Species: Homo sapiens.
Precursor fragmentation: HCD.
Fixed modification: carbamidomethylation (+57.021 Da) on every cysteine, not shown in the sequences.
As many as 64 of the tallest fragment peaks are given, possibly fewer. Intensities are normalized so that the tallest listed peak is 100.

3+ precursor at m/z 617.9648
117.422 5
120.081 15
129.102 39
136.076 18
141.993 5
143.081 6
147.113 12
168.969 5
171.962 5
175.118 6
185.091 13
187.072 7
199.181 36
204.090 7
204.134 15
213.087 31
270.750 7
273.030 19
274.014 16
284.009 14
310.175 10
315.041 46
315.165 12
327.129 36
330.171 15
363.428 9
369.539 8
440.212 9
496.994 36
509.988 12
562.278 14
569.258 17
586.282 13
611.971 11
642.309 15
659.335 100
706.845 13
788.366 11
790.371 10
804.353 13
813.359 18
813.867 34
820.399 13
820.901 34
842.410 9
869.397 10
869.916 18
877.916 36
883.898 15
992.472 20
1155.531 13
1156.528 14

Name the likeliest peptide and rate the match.
1. PDNLEKYGFEPTQEGK [confident]

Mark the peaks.
y1 (147.113) | y2 (204.134) | y5 (562.278) | y6 (659.335) | y6(2+) (330.171) | y7 (788.366) | y9 (992.472) | y10 (1155.531) | y11(2+) (642.309) | y12(2+) (706.845) | y14(2+) (820.399) | y15(2+) (877.916) | b2 (213.087) | b3 (327.129) | b4 (440.212) | b5 (569.258) | y1-H2O (129.102) | y3-H2O (315.165) | y15-NH3(2+) (869.397) | b7-H2O (842.410) | a2 (185.091) | int(EG) (187.072) | Imm-F (120.081) | Imm-Y (136.076) | y10+i (1156.528)